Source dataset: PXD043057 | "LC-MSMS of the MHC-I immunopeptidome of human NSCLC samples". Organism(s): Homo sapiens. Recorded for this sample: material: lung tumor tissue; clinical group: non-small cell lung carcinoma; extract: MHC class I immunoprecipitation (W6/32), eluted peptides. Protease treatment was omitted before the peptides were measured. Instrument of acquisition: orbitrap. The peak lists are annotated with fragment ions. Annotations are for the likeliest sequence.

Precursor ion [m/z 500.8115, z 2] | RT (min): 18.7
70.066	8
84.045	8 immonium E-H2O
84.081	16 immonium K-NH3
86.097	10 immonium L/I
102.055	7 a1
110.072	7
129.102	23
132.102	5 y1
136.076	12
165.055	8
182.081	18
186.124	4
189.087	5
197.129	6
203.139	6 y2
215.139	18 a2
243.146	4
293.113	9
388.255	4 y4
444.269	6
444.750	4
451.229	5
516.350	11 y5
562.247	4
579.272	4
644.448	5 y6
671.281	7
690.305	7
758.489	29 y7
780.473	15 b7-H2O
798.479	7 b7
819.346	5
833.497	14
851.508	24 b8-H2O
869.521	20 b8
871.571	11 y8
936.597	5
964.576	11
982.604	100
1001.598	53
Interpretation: EINKKGKAL (prob. 99%)
Mods: none
Elemental formula: C44H81N13O13
Calculated mass: 999.6077 Da
Matched intensity: 38%
Bond coverage: 7 of 8
Precursor neutral mass: 999.608 Da
Order taken from the database: G6-K7